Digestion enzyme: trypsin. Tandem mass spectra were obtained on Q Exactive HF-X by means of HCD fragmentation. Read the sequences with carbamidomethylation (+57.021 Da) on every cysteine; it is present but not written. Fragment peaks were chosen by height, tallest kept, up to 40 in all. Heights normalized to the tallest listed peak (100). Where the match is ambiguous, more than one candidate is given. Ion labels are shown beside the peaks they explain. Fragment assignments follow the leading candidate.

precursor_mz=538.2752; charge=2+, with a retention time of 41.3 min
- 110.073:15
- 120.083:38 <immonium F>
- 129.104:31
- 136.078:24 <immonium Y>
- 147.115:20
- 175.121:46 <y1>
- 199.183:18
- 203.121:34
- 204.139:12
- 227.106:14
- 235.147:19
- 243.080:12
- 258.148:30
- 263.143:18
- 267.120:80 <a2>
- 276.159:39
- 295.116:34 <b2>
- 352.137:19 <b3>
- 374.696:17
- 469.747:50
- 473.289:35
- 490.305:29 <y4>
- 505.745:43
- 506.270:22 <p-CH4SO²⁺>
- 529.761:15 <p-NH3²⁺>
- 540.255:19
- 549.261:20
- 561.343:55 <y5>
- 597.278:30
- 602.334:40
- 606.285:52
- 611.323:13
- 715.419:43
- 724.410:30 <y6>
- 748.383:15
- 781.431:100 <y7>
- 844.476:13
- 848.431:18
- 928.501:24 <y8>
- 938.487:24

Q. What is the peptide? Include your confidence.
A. M[Oxidation]FGYATTLR, very high, 99%

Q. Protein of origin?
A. Elongation factor G (fusA, A0AB35FZQ1, Leuconostoc gelidum), residues 660 to 668 (other genes whose proteins hold it: 3).

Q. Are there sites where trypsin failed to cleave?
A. None present.